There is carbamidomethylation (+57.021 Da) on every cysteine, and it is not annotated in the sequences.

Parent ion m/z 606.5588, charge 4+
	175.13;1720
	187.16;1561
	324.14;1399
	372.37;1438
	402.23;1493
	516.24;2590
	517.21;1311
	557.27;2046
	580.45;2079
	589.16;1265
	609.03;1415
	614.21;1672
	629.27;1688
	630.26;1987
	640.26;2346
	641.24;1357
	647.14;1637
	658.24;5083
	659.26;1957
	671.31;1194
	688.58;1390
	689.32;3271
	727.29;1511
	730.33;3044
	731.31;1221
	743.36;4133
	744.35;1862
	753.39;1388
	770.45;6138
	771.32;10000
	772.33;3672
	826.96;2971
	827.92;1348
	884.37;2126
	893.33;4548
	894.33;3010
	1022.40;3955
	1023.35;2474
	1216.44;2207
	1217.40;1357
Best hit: TLRGETLIYCGHEYTLNNLR, almost certain
Monoisotopic mass: 2422.2063 Da
Precursor error: -0.1 ppm
Backbone bonds with an ion: 14 of 19
Measured neutral mass: 2422.206 Da
What each peak is:
175.13	y1 +R
402.23	y3 +NL
516.24	y4 +N
629.27	y5 +L
730.33	y6 +T
893.33	y7 +Y
1022.40	y8 +E
580.45	y9 2+ +H
1216.44	y10 +G
609.03	y10 2+
689.32	y11 2+ +C
770.45	y12 2+ +Y
826.96	y13 2+ +I
589.16	y14 3+ +L
557.27	b5
658.24	b6 +T
771.32	b7 +L
884.37	b8 +I
640.26	b6-H2O
753.39	b7-H2O
630.26	a6
743.36	a7
659.26	b6 iso1
731.31	y6 iso1
772.33	b7 iso1
894.33	y7 iso1
1023.35	y8 iso1
1217.40	y10 iso1

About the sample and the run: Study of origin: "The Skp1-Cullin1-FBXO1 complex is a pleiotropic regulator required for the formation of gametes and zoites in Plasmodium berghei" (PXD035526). In terms of species, the sample is from Plasmodium berghei anka. The sample: strain: ANKA; extract: anti-HA co-immunoprecipitation. Fragment masses are of low resolution, good to about 0.5 m/z.